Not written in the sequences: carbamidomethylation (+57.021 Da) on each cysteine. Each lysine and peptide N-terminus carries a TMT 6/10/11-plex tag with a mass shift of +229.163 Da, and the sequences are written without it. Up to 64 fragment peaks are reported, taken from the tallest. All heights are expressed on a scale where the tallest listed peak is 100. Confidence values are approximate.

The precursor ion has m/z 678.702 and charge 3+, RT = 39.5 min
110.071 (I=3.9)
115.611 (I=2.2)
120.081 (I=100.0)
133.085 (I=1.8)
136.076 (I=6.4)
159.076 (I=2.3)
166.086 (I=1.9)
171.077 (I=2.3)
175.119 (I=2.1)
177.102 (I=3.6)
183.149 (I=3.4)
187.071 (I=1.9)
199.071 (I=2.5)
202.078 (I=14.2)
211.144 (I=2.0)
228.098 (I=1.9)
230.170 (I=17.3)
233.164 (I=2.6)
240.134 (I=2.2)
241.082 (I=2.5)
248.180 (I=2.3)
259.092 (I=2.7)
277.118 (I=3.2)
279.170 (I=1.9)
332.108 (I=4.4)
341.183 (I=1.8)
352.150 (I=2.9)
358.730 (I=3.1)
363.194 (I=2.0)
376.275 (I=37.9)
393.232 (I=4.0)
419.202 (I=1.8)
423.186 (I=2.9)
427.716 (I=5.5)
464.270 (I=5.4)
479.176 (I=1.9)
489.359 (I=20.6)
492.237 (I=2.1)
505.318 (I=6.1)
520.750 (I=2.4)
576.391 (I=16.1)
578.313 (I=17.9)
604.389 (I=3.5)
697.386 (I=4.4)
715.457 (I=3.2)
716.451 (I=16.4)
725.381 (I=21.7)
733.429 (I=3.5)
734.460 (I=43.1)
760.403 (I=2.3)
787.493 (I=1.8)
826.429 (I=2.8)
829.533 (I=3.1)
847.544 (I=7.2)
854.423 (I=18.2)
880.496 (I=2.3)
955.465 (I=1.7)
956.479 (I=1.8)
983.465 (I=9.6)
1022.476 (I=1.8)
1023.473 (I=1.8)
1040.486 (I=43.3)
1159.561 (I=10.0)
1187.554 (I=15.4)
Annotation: [(376.275, "y1 +K"), (489.359, "y2 +L"), (576.391, "y3 +S"), (734.460, "y5 +GT"), (847.544, "y6 +I"), (393.232, "b1 +Y"), (464.270, "b2 +A"), (578.313, "b3 +N"), (725.381, "b4 +F"), (854.423, "b5 +E"), (983.465, "b6 +E"), (1040.486, "b7 +G"), (1187.554, "b8 +F"), (716.451, "y5-H2O"), (358.730, "y5-H2O^2"), (829.533, "y6-H2O"), (1022.476, "b7-H2O"), (697.386, "a4"), (826.429, "a5"), (955.465, "a6"), (1159.561, "a8"), (159.076, "internal GT"), (187.071, "internal EG"), (241.082, "internal EE-H2O"), (259.092, "internal EE"), (277.118, "internal FE"), (120.081, "imm. F"), (136.076, "imm. Y"), (230.170, "cleaved tag"), (1023.473, "b7-H2O M+1")]
Putative peptide: YANFEEGFIGTSLK (confidence 0.99)
Elemental formula: C89[13C]8H146N18[15N]2O27
Bond coverage: 12 of 13
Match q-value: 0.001

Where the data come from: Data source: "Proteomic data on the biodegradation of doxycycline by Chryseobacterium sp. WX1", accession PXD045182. The specimen is from Chryseobacterium sp. P567. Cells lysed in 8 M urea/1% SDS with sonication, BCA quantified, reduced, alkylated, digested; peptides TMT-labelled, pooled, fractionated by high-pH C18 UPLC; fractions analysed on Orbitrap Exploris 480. For digestion, trypsin was used. The measurements used Orbitrap Exploris 480 as the mass spectrometer and HCD for fragmentation.